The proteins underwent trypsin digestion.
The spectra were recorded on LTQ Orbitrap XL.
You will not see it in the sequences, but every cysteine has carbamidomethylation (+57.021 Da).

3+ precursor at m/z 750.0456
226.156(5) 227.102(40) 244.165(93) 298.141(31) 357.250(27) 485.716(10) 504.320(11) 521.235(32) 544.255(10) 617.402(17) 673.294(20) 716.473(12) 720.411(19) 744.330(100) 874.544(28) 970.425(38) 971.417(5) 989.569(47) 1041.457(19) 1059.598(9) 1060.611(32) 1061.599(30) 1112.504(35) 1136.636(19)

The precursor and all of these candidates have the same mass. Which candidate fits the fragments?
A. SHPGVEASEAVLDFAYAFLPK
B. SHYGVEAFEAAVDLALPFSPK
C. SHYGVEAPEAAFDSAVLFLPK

Choice C, SHYGVEAPEAAFDSAVLFLPK. In terms of matched b and y ions, the counts are 3 for A, 4 for B and 16 for C.

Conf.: 99%
Fragment annotation: y2-H2O at 226.156 | int PE at 227.102 | y2 at 244.165 | int EAP at 298.141 | y3 at 357.250 | b9++ at 485.716 | y4 at 504.320 | b10++ at 521.235 | b5 at 544.255 | y5 at 617.402 | b6 at 673.294 | y6 at 716.473 | b7 at 744.330 | y8 at 874.544 | b9 at 970.425 | y9 at 989.569 | b10 at 1041.457 | b11 at 1112.504 | y10 at 1136.636